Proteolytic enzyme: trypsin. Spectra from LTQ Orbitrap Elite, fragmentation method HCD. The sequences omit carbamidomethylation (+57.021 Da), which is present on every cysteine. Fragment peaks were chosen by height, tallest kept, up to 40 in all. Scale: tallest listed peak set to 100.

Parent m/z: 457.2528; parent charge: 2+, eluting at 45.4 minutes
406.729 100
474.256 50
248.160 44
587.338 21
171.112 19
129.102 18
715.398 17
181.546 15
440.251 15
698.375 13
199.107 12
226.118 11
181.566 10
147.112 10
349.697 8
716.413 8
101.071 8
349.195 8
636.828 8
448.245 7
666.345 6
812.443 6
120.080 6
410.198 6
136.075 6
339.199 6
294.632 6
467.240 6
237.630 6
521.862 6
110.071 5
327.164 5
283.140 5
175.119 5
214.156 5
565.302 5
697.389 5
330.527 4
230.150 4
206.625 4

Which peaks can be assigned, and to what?
147.112 y1, 248.160 y2, 474.256 y4, 237.630 y4++, 587.338 y5, 715.398 y6, 812.443 y7, 406.729 y7++, 199.107 b2, 327.164 b3, 440.251 b4, 666.345 b6, 129.102 y1-H2O, 230.150 y2-H2O, 697.389 y6-H2O, 698.375 y6-NH3, 349.195 y6-H2O++, 171.112 a2, 448.245 precursor-H2O++, 226.118 internal PQ, 339.199 internal PQI, 101.071 imm(Q)

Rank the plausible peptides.
TPQIPETK (very strong, 99%)

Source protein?
Myb-binding protein 1A (Mybbp1a, Q7TPV4), residues 489 to 496.

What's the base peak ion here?
The identity of the m/z 406.729 peak is y7++: the last 7 residues (PQIPETK), charge 2+.